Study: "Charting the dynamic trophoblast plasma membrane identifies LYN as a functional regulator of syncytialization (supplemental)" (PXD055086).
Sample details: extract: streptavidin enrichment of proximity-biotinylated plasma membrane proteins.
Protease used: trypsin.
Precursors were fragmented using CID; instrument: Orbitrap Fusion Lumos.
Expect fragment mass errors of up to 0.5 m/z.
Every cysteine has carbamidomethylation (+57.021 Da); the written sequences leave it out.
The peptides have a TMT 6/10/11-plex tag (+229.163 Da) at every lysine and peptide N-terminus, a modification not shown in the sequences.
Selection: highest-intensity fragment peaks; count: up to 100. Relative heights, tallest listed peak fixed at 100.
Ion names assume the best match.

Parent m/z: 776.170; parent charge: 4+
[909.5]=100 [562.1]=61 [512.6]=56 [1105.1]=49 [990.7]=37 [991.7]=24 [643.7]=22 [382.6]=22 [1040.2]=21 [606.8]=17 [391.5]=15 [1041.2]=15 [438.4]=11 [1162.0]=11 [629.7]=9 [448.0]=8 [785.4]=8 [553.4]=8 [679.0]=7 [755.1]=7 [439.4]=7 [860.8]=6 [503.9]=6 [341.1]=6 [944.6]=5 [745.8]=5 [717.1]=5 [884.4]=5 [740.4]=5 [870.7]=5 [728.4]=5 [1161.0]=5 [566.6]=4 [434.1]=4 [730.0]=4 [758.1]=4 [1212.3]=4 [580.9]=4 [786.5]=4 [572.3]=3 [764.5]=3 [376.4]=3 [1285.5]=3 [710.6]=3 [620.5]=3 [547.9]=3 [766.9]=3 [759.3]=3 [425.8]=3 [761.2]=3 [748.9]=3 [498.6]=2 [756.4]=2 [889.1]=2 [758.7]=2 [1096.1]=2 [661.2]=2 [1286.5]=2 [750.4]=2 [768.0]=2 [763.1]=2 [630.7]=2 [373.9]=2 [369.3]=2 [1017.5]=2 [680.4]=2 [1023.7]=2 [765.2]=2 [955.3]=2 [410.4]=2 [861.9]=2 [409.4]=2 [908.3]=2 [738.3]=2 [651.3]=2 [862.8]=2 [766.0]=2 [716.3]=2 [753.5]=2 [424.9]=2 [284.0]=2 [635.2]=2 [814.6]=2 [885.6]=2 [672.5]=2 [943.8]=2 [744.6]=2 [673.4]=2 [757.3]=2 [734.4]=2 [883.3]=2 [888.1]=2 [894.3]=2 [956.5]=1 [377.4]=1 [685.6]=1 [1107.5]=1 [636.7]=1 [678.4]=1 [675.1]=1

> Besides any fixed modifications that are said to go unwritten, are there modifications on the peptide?
Negative.

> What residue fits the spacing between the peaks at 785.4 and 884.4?
Spacing 99.0 -> valine (V), residue mass 99.1.

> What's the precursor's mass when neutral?
From (m/z − 1.00728) × 4 we get 3100.651 Da.

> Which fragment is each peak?
562.1 -> b8++; 512.6 -> b7++; 990.7 -> y17++; 643.7 -> b9++; 1040.2 -> y18++; 606.8 -> y16+++; 391.5 -> b5++; 438.4 -> b2; 448.0 -> b6++; 785.4 -> y7; 884.4 -> y8; 870.7 -> b13++; 728.4 -> y6; 786.5 -> y7 13C; 572.3 -> y4; 1285.5 -> b9; 1286.5 -> b9 13C; 1017.5 -> b15++; 885.6 -> y8 13C

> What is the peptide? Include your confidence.
AHQNTLEVYPPFLFFLAVGGVYHPR (prob. 99%)

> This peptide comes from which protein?
Glutathione S-transferase 3, mitochondrial (MGST3, O14880), residues 60 to 84.

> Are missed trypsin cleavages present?
Missed cleavages: none.

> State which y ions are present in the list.
y4, y6, y7, y8, y16, y17 and y18.

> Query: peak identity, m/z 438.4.
Identity of m/z 438.4: b2 - the first 2 residues (AH), charge 1+.